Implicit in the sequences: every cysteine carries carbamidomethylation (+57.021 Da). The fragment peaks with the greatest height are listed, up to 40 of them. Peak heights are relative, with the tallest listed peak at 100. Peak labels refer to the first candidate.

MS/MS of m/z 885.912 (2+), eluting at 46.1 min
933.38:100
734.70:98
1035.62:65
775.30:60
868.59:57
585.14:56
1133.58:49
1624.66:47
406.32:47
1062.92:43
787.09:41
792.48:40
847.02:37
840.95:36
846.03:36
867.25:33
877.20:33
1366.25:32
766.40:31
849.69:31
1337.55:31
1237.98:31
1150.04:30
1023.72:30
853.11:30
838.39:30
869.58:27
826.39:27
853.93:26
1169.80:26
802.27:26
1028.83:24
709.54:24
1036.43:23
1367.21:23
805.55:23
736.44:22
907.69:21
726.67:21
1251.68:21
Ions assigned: 406.32 (y3+ +CVK), 736.44 (y6+ +NSE), 849.69 (y7+ +I), 585.14 (y9++ +RY), 734.70 (y12++ +LAD), 1035.62 (b9+), 1624.66 (b14+), 877.20 (precursor-H2O++), 1036.43 (b9+ isotope)
Best candidate: GMDLADRYINSECVK (90%)
Modifications: only the fixed ones
Chemical formula: C73H119N21O26S2
Backbone bonds with an ion: 6 of 14
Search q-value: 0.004

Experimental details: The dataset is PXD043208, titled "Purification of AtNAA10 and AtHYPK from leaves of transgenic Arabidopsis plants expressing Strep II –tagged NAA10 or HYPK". Species: Arabidopsis thaliana. Sample conditions: material: leaf; time: 6 weeks after germination; medium: soil, short-day; extract: Strep-Tactin XT affinity pull-down eluate. Protease used: trypsin. Recorded with CID fragmentation (instrument: Q Exactive HF). Fragment m/z values are accurate only to about 0.5.